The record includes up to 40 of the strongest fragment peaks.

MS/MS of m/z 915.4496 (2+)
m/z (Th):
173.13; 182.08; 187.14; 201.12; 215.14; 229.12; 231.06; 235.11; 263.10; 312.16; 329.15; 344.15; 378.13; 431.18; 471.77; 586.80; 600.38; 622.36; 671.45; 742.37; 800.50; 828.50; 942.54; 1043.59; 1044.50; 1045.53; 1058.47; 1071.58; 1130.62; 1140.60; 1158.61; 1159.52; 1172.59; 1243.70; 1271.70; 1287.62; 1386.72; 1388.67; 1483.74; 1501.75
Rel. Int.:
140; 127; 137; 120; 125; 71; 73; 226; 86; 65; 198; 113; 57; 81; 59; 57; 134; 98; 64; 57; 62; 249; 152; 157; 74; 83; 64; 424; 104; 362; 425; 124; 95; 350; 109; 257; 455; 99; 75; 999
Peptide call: LTKTRVENESLDDFY 0.99
PTMs: none | Calculated mass: 1828.8843 Da | Mass error: +0.2 ppm | Explained intensity: 84% | Cleavages seen: 10 of 14 | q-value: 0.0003 | Protein: Mitochondrial Ribosomal Protein, Small (mrps-30, O61818) | Protein's organism: Caenorhabditis elegans | Precursor neutral mass: 1828.885 Da
Peak labels:
182.08,y1
329.15,y2
215.14,b2
600.38,b5
828.50,b7
942.54,b8
471.77,b8++
1071.58,b9
1158.61,b10
1271.70,b11
1386.72,b12
1501.75,b13
1140.60,b10-H2O
1483.74,b13-H2O
742.37,b13-H2O++
187.14,a2
800.50,a7
1043.59,a9
1130.62,a10
1243.70,a11
173.13,int. SL-CO
201.12,int. SL
229.12,int. VE
231.06,int. DD
235.11,int. DF-CO
263.10,int. DF
344.15,int. LDD
378.13,int. DDF
431.18,int. SLDD

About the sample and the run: The sample was prepared from Caenorhabditis elegans. Experimental condition: strain: syp-4::ha(ie29); gfp::cosa-1(meIs8); genotype: HA-tagged SYP-4, GFP-tagged COSA-1; material: meiotic nuclei from germline; time: young adult (48 hours after L1); medium: peptone-enriched nematode growth medium with E. coli OP50; treatment: bait: anti-HA antibody (SYP-4::HA); extract: anti-HA immunoprecipitation, in-gel digestion. The peptides result from digestion with chymotrypsin.